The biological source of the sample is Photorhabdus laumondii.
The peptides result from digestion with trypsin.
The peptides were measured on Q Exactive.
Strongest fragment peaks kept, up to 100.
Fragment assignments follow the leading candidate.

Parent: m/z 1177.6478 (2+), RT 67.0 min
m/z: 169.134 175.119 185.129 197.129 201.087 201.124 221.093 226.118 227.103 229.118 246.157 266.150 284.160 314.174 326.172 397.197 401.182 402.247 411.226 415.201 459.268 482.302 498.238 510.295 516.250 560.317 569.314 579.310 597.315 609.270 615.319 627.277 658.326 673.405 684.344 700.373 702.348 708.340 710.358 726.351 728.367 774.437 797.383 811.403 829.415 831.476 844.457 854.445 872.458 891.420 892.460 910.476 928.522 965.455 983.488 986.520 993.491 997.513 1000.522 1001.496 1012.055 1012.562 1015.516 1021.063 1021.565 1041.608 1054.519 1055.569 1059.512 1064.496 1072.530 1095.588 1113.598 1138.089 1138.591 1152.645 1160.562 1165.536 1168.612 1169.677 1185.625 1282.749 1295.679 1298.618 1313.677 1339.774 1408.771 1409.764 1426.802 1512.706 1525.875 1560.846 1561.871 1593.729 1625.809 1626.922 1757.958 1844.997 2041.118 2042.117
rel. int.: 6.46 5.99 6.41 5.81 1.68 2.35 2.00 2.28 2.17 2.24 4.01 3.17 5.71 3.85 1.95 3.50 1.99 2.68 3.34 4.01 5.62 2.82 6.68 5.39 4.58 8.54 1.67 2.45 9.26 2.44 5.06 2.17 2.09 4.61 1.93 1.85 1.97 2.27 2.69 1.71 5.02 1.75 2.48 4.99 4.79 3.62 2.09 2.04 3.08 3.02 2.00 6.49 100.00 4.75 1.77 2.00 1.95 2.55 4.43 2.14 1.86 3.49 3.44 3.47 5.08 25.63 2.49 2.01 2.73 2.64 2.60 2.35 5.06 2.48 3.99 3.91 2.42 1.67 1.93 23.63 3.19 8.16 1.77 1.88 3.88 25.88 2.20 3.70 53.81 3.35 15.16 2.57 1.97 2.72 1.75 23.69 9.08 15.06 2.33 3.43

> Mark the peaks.
175.119 y1 +R, 246.157 y2 +A, 402.247 y4 +GV, 459.268 y5 +G, 560.317 y6 +T, 673.405 y7 +L, 831.476 y9 +GT, 928.522 y10 +P, 1041.608 y11 +L, 1169.677 y12 +Q, 1282.749 y13 +L, 1339.774 y14 +G, 1525.875 y16 +VS, 1626.922 y17 +T, 1757.958 y18 +M, 1844.997 y19 +S, 2041.118 y21 +PV, 1021.063 y21++, 185.129 b2 +LA, 314.174 b3 +E, 411.226 b4 +P, 510.295 b5 +V, 728.367 b7 +SM, 829.415 b8 +T, 1015.516 b10 +VS, 1072.530 b11 +G, 1185.625 b12 +L, 1313.677 b13 +Q, 1152.645 y12-NH3, 1012.055 y21-H2O++, 579.310 b6-H2O, 710.358 b7-H2O, 811.403 b8-H2O, 910.476 b9-H2O, 997.513 b10-H2O, 1054.519 b11-H2O, 1295.679 b13-H2O, 482.302 a5, 700.373 a7, 169.134 internal PV-CO, 197.129 internal PV, 201.087 internal AE, 201.124 internal TV, 227.103 internal EP, 266.150 internal PVS-H2O, 284.160 internal PVS, 326.172 internal EPV, 415.201 internal PVSM, 516.250 internal PVSMT, 615.319 internal PVSMTV, 1012.562 y21-H2O++ iso1, 1021.565 y21++ iso1, 2042.117 y21 iso1

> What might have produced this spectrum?
LAEPVSMTVSGLQLPGTLTGGVAR (prob. 0.99)

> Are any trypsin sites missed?
No missed cleavages.

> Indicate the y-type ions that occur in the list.
y1, y2, y4, y5, y6, y7, y9, y10, y11, y12, y13, y14, y16, y17, y18, y19 and y21.

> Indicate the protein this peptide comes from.
Cell division protein FtsP (ftsP, Q7N0E3), residues 96 to 119.